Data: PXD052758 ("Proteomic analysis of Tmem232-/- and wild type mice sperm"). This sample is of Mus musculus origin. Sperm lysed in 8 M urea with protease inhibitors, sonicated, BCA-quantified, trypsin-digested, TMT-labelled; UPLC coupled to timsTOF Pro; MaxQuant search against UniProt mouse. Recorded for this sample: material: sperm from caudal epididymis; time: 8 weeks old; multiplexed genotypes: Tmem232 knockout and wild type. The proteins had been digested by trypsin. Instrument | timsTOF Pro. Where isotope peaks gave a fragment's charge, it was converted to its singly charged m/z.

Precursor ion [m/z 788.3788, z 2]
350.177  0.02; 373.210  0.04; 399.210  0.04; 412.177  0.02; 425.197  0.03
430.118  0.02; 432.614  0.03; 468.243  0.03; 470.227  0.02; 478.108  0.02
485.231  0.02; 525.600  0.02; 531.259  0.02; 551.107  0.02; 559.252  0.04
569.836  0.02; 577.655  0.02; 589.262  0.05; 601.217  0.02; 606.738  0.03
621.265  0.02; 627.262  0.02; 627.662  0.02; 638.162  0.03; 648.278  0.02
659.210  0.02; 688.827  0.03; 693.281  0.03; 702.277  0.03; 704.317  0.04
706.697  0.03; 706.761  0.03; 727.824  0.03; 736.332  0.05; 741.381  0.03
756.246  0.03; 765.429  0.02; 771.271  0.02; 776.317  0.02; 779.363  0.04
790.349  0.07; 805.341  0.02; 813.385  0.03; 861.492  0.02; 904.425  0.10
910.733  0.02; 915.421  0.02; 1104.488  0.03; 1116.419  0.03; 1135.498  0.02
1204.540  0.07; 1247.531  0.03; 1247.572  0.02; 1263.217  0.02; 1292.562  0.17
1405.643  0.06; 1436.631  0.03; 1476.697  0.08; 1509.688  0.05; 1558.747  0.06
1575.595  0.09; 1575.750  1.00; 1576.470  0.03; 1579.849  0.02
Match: VALDC[Carbamidomethyl]IKQC[Carbamidomethyl]DPEK
Match probability: 99%
PTMs: carbamidomethylation on C5 and carbamidomethylation on C9; Matched intensity: 52%; Order taken from the database: C9-D10, P11-K13
Assignments:
m/z 373.21: y3
m/z 470.23: y4-H2O
m/z 531.26: a5
m/z 559.25: b5
m/z 589.26: y9(2+)
m/z 648.28: y5
m/z 776.32: y6
m/z 779.36: precursor-H2O(2+)
m/z 904.43: y7
m/z 1292.56: y10
m/z 1405.64: y11
m/z 1476.70: y12
m/z 1575.75: precursor